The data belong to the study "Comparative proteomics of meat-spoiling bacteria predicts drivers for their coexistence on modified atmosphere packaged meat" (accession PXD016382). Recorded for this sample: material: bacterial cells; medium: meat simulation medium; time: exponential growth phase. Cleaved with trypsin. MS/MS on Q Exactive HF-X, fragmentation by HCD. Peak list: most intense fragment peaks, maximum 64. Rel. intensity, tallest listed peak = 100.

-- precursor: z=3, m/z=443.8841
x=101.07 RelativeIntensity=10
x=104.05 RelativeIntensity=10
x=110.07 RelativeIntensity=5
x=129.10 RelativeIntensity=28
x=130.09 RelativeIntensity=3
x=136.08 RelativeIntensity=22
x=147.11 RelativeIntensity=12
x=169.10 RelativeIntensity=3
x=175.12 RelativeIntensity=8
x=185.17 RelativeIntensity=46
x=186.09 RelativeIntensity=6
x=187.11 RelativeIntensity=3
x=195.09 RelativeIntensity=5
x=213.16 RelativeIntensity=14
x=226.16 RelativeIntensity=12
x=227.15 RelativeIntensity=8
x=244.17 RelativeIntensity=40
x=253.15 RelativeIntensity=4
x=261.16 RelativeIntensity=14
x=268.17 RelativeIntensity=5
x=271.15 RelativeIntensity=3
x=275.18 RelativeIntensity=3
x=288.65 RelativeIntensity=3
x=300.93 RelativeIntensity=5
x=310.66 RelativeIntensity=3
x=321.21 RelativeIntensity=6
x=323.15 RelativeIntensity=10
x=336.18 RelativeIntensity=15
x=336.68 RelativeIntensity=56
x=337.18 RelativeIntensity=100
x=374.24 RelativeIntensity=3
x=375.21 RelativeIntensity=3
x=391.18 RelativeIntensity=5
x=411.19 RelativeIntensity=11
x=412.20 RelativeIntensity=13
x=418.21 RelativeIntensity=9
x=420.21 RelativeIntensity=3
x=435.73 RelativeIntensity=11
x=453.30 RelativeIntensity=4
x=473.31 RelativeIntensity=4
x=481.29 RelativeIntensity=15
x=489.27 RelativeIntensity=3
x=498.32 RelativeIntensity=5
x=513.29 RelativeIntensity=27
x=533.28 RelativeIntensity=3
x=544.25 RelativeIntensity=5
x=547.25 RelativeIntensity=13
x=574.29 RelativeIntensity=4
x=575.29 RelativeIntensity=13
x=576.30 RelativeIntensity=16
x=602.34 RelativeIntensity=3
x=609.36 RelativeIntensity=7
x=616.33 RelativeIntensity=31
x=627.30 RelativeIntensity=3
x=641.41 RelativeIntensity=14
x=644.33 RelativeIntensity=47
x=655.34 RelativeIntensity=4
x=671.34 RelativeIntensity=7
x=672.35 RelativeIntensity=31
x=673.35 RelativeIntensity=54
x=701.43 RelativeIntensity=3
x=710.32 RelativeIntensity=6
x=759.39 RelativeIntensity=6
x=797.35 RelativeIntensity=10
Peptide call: GHQPLSYENER
Estimated probability: 0.90
Modified residues: none
Chemical formula: C56H84N18O20
Precursor error: +14.7 ppm
Backbone bonds with an ion: 8 of 10
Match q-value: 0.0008
Residues the ladder does not order: G1-H2, N9-E10
Fragment annotation:
136.08,immonium Y
547.25,y4
797.35,y6
323.15,b3
101.07,immonium Q
418.21,y3
175.12,y1
710.32,y5
110.07,immonium H
195.09,b2
420.21,b4
533.28,b5
310.66,b6(2+)